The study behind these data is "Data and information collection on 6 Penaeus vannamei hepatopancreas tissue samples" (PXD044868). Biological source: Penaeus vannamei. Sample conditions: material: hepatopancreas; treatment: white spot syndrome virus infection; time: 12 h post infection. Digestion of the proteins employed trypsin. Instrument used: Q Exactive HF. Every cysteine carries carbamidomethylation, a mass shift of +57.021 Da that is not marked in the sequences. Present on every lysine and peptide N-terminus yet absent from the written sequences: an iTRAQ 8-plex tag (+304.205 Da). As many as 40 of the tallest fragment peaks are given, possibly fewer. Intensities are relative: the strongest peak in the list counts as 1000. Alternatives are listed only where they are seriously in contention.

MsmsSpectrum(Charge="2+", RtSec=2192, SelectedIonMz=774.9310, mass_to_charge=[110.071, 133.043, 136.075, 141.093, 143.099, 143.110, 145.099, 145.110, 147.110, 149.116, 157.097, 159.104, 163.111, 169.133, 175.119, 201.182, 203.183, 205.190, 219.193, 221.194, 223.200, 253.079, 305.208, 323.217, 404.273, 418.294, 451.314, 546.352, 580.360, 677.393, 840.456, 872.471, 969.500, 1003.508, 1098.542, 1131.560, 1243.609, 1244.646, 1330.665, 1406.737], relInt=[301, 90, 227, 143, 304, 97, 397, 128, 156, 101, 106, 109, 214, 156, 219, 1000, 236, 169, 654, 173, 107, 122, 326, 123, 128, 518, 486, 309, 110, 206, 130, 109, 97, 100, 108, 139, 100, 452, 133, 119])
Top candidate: LQMYEEK (almost certain, 99%)
Mods: only the fixed ones
Mass error: -0.3 ppm
Intensity explained: 29%
Cleavages seen: 6 of 6
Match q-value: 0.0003
Source protein: c-Myc-binding protein (C7M84_007323, A0A3R7STD3)
Protein positions: 39-45
Protein's organism: Penaeus vannamei
Order not shown by the fragments: none
Fragment matches: 418.294 (b1), 451.314 (y1), 546.352 (b2), 136.075 (imm Y), 677.393 (b3), 1131.560 (y6), 840.456 (b4), 580.360 (y2), 872.471 (y4), 1098.542 (b6), 1003.508 (y5), 969.500 (b5)